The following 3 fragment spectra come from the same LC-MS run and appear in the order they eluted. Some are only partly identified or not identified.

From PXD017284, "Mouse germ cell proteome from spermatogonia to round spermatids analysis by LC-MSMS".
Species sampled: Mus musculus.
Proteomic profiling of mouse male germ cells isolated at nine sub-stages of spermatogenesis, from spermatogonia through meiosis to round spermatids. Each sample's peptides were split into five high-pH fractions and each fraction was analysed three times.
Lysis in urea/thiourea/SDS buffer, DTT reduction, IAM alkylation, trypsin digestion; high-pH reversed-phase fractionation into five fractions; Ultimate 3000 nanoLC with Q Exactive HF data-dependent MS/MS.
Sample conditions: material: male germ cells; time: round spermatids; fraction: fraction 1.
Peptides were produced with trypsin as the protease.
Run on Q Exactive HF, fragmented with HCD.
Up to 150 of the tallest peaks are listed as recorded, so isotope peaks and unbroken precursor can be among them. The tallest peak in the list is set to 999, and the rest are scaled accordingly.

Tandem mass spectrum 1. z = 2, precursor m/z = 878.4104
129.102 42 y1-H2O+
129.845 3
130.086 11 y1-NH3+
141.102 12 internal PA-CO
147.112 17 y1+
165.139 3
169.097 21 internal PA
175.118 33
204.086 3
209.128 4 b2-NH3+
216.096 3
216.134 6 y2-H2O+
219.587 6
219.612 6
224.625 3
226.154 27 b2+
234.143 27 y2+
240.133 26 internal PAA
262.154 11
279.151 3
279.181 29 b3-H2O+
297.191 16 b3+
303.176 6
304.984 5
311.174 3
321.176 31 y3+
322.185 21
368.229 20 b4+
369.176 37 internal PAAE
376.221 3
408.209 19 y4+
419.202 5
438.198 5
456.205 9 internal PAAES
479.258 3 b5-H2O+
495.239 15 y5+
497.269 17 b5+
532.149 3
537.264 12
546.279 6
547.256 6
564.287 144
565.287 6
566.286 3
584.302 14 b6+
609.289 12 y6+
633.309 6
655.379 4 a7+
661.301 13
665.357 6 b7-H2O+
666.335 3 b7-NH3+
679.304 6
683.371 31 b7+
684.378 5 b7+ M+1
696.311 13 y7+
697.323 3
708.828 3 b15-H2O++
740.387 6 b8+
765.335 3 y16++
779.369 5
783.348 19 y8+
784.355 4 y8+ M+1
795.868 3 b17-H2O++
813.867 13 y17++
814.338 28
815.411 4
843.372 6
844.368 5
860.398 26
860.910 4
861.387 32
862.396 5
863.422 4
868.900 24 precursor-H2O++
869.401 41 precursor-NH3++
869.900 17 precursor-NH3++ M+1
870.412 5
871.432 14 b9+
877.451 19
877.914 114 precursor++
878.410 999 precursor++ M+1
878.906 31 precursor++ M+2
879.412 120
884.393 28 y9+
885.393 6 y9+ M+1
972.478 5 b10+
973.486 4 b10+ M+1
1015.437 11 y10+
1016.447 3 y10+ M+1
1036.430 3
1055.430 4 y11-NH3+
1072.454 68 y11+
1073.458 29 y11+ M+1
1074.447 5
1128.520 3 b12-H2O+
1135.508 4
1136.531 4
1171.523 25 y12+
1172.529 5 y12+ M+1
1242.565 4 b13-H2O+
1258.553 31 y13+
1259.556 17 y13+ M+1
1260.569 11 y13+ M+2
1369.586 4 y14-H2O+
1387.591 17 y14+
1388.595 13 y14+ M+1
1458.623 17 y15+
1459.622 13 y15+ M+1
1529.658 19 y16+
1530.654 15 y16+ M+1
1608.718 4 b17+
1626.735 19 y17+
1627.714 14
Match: KPAAESVGMTSSNSSSSK with an M+1 precursor
Chance of being right: 99%
Runners-up: n/a
Mods: none
Chemical formula: C69H119N21O30S
Neutral mass: 1754.806 Da (M+1 peak)

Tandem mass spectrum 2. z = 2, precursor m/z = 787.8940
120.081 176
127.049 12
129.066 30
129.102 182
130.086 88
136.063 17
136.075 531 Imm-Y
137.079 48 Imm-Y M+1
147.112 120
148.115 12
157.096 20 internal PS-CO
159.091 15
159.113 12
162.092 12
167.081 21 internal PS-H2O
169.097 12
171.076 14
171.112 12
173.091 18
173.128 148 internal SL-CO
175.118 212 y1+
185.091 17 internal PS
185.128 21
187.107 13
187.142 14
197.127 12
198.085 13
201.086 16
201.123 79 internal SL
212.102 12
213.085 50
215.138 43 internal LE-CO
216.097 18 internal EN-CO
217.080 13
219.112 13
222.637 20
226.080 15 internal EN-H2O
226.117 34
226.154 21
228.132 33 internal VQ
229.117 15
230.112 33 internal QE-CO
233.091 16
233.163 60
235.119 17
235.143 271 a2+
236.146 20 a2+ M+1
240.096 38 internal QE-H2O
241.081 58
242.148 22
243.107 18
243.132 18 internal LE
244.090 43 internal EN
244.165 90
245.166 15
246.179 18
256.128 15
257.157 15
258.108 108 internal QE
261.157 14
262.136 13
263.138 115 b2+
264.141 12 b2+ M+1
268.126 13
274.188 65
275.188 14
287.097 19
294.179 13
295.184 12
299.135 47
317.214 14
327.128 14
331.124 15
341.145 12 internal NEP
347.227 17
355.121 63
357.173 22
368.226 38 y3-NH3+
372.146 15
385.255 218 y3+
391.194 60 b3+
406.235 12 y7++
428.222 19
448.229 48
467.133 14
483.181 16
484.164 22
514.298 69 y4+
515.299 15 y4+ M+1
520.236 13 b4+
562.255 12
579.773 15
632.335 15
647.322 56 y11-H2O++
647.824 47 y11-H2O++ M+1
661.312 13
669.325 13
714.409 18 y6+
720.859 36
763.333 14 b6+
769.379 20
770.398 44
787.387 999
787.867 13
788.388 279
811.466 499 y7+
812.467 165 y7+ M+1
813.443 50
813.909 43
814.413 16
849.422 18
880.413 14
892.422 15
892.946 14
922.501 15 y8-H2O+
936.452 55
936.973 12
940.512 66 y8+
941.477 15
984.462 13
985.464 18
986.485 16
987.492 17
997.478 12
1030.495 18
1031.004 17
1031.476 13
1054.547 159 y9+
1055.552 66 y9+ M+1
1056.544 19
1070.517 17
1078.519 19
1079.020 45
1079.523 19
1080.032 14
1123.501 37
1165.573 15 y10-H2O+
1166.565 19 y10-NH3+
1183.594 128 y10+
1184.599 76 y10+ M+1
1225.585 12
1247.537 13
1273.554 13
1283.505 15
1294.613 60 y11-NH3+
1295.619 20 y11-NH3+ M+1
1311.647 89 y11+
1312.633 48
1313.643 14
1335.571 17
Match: YVQENEPSLEPLR with an M+1 precursor
Chance of being right: 99%
Runners-up: n/a
Mods: none
Chemical formula: C69H108N18O24
Neutral mass: 1573.773 Da (M+1 peak)

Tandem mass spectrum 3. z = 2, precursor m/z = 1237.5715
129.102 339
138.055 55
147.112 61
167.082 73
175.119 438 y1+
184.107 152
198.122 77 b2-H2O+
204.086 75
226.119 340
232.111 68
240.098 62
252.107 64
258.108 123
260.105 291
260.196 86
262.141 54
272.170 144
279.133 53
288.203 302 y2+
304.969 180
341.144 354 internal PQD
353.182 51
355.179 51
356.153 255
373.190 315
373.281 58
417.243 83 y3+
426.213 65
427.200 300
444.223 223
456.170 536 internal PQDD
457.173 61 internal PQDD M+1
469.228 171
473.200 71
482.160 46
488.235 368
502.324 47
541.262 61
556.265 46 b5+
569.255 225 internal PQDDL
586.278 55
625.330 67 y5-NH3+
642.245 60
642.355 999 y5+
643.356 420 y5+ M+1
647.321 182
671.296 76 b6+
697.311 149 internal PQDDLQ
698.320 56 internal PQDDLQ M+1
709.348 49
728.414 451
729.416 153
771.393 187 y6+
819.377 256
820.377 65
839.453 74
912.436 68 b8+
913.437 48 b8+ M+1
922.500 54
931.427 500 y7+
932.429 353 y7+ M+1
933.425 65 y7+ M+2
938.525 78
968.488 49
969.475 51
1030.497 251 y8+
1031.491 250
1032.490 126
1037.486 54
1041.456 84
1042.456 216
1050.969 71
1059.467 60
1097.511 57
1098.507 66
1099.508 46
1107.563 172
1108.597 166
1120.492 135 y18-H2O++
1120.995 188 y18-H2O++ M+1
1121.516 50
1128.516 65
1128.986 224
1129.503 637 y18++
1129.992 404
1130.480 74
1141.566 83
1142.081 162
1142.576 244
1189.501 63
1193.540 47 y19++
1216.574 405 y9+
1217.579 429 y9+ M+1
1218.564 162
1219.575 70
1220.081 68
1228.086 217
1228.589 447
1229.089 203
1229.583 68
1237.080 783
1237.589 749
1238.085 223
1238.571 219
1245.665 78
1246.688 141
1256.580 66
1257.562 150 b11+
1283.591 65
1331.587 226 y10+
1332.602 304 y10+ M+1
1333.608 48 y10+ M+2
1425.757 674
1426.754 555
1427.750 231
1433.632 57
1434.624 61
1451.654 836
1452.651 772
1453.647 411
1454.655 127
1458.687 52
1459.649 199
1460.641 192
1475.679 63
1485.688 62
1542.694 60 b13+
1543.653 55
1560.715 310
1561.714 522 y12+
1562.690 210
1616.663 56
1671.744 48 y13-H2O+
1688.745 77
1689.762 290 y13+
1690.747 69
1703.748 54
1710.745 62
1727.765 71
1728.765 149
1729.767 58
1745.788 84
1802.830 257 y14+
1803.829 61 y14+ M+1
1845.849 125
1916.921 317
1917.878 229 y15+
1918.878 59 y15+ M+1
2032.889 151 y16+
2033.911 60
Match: SKPQDDLQTQ(+0.98)DWVC(+57.02)EPQELR with an M+1 precursor
Chance of being right: 55%
Runners-up: SKPQDDLQ(+0.98)TQDWVC(+57.02)EPQELR with an M+1 precursor 35%
Neutral mass: 2473.128 Da (M+1 peak)